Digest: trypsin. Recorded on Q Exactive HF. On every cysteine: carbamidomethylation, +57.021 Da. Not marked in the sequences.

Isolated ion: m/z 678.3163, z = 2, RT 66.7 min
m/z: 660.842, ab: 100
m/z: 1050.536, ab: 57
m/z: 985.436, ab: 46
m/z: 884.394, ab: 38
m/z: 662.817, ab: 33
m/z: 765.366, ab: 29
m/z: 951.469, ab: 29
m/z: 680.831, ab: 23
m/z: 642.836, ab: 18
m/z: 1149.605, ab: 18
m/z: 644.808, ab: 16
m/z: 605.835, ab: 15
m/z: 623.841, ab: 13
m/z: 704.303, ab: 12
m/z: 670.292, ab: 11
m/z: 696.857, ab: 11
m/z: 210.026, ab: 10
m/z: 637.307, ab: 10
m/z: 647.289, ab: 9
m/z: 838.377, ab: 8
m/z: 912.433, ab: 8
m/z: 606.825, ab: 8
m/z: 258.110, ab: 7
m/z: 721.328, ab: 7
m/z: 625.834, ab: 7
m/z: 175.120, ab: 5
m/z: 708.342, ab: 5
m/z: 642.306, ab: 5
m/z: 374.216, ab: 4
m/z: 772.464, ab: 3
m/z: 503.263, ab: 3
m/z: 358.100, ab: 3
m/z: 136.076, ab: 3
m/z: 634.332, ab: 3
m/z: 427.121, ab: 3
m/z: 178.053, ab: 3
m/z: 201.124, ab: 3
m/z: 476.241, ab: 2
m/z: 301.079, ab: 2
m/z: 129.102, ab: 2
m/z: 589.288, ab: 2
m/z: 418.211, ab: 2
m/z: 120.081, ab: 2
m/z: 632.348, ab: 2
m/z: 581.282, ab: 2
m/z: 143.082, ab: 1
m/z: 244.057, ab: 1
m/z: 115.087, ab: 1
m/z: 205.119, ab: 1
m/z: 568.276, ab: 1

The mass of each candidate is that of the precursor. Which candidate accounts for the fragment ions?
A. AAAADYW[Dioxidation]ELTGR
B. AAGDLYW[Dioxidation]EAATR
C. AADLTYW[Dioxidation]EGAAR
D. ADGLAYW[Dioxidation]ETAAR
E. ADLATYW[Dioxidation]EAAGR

Candidate C. How many b and y ions match? 2 for A, 3 for B, 8 for C, 2 for D and 6 for E.

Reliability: probable
Peak assignments: 175.12 y_1, 374.22 y_4, 503.26 y_5, 721.33 y_6, 884.39 y_7, 985.44 y_8, 143.08 b_2, 258.11 b_3, 704.30 y_6-NH3, 115.09 a_2, 136.08 imm(Y)